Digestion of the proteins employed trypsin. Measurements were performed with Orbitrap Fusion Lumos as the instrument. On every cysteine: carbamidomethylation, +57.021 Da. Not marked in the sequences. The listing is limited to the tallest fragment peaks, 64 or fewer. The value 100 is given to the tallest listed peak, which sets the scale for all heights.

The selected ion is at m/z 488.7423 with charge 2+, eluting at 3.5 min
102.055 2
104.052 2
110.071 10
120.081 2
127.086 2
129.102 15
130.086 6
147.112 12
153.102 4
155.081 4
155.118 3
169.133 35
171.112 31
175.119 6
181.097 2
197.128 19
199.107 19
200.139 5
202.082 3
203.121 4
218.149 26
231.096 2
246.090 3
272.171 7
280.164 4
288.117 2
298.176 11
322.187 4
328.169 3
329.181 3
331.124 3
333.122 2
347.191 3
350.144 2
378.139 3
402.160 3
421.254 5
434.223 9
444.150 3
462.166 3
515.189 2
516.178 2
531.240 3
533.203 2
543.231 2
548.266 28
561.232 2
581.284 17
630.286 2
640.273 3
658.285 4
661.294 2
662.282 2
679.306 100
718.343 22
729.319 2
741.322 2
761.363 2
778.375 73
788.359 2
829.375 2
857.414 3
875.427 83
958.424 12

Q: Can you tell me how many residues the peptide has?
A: Length: 9 residues.

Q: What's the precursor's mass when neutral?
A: Taking the proton mass 1.00728 off the m/z and then multiplying by 2 gives 975.470 Da.

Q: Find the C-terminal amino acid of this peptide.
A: Lysine, written K.

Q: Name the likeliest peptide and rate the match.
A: TPVMNSEAK, almost certain

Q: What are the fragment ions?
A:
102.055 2 Imm-E
104.052 2 Imm-M
110.071 10 unassigned
120.081 2 unassigned
127.086 2 unassigned
129.102 15 y1-H2O
130.086 6 y1-NH3
147.112 12 y1
153.102 4 unassigned
155.081 4 unassigned
155.118 3 unassigned
169.133 35 int. PV-CO
171.112 31 a2
175.119 6 unassigned
181.097 2 b2-H2O
197.128 19 int. PV
199.107 19 b2
200.139 5 y2-H2O
202.082 3 int. NS
203.121 4 unassigned
218.149 26 y2
231.096 2 unassigned
246.090 3 int. MN
272.171 7 unassigned
280.164 4 b3-H2O
288.117 2 int. SEA
298.176 11 b3
322.187 4 unassigned
328.169 3 int. PVM
329.181 3 y3-H2O
331.124 3 int. NSE
333.122 2 int. MNS
347.191 3 y3
350.144 2 unassigned
378.139 3 unassigned
402.160 3 int. NSEA
421.254 5 unassigned
434.223 9 y4
444.150 3 unassigned
462.166 3 int. MNSE
515.189 2 unassigned
516.178 2 unassigned
531.240 3 y5-NH3
533.203 2 unassigned
543.231 2 unassigned
548.266 28 y5
561.232 2 unassigned
581.284 17 unassigned
630.286 2 b6
640.273 3 unassigned
658.285 4 int. PVMNSE
661.294 2 y6-H2O
662.282 2 y6-NH3
679.306 100 y6
718.343 22 unassigned
729.319 2 unassigned
741.322 2 b7-H2O
761.363 2 unassigned
778.375 73 y7
788.359 2 unassigned
829.375 2 unassigned
857.414 3 y8-H2O
875.427 83 y8
958.424 12 unassigned

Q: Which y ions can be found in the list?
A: y1, y2, y3, y4, y5, y6, y7 and y8.

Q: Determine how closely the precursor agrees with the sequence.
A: Against the calculated m/z of 488.7420, the error is +0.5 ppm.

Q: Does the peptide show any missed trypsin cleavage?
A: No.

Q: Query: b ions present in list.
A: b2, b3 and b6.